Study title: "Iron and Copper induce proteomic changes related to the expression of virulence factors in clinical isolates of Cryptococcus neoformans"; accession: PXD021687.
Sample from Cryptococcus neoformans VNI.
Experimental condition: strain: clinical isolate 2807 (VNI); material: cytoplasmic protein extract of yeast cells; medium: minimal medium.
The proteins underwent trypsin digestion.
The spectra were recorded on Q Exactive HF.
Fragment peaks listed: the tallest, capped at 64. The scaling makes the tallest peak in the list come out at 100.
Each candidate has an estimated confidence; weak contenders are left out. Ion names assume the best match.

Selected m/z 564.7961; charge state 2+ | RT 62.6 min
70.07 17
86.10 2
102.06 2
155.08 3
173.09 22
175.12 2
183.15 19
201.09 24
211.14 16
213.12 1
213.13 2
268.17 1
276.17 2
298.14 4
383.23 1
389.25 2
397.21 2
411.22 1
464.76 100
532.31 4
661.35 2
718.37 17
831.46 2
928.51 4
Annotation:
175.12  y1
276.17  y2
389.25  y3
532.31  y4
661.35  y5
718.37  y6
831.46  y7
928.51  y8
464.76  y8^2
201.09  b2
298.14  b3
411.22  b4
173.09  a2
383.23  a4
183.15  int. PL-CO
211.14  int. PL
268.17  int. PLG
397.21  int. EPLG
70.07  imm P
86.10  imm L/I
102.06  imm E
Candidate: AEPLGEE(me)LTR
How sure: 85%
Formula: C48H81N13O18 | Theoretical neutral mass: 1127.5823 Da | Precursor mass error: -4.1 ppm | Source protein: Elongation factor 2 (CNAG_06840, J9VJJ6) | Organism: Cryptococcus neoformans